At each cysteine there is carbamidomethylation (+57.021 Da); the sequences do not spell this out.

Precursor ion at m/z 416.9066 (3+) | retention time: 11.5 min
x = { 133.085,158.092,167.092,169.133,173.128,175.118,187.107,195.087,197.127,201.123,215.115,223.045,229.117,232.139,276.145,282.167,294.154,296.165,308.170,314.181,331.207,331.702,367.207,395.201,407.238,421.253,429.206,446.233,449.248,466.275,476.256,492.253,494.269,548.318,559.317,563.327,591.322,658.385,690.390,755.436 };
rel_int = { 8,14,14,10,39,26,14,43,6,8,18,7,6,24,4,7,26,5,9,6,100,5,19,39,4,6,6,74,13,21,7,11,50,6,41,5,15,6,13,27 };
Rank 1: SLGHVPVLDVGR
Match confidence: near certain, 99%
PTMs: none; Elemental formula: C55H93N17O16; Precursor mass error: -0.5 ppm; Backbone bonds with an ion: 9 of 11; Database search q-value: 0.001; Residues the ladder does not order: S1-L2, G3-H4
Fragment annotation:
158.092,y1-NH3
167.092,internal GH-CO
169.133,internal VP-CO
173.128,a2
175.118,y1
195.087,internal GH
197.127,internal VP
201.123,b2
215.115,y2-NH3
229.117,internal LD
232.139,y2
294.154,internal GHV
296.165,b6^2+
308.170,internal LGH
314.181,y3-NH3
331.207,y3
367.207,a4
395.201,b4
407.238,internal LGHV
429.206,y4-NH3
446.233,y4
466.275,a5
476.256,b5-H2O
494.269,b5
559.317,y5
563.327,a6
591.322,b6
658.385,y6
690.390,b7
755.436,y7

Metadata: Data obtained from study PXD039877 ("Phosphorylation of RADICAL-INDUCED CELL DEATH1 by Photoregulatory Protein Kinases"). Organism of origin: Arabidopsis thaliana. The proteins had been digested by trypsin. Instrument: Q Exactive HF; fragmentation: HCD.